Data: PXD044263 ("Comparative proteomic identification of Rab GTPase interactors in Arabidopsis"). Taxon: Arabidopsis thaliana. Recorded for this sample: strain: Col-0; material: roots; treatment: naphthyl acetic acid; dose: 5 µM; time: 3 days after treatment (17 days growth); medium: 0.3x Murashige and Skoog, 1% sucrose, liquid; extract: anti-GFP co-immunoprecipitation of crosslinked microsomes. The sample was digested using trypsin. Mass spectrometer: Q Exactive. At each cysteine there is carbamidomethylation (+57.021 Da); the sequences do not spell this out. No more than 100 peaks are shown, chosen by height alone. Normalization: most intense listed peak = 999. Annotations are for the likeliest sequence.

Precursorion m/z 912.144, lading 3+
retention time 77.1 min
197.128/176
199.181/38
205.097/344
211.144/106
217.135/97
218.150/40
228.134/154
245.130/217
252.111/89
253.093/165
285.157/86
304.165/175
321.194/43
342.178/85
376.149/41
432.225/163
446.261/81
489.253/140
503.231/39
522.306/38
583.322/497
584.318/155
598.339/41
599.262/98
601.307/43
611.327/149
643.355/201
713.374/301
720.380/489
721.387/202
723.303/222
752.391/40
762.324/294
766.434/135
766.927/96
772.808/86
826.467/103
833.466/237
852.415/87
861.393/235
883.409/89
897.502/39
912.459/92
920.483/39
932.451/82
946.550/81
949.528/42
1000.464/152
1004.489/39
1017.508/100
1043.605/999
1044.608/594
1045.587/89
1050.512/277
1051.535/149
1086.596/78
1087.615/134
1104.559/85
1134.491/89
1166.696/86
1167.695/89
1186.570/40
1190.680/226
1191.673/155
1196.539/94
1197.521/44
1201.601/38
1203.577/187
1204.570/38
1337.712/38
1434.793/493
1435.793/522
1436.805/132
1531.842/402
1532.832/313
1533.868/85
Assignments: 1043.605 [y9], 1044.608 [y9+i], 1435.793 [y12+i], 583.322 [y5], 1434.793 [y12], 720.380 [y6], 1531.842 [y13], 205.097 [b2], 1532.832 [y13+i], 713.374 [PIIHHD internal], 833.466 [y7], 1190.680 [y10], 245.130 [PF internal], 721.387 [y6+i], 1203.577 [b10], 304.165 [b3], 253.093 [HD internal], 432.225 [b4], 1191.673 [y10+i], 228.134 [VQ internal], 1000.464 [b9-NH3], 489.253 [PPFF internal], 766.434 [y13^2], 1436.805 [y12+2i], 211.144 [PI internal], 1017.508 [b9], 217.135 [PF-CO internal], 285.157 [GVQ internal], 446.261 [y4], 946.550 [y8], 218.150 [y2], 1186.570 [b10-NH3], 522.306 [y9^2], 1204.570 [b10+i]
Leading candidate: FGVQIDDKNWPPFFPIIHHDIAK
Confidence: 0.99
Alternatives: nothing close
PTMs: none
Explained intensity: 66%
Precursor neutral mass: 2733.410 Da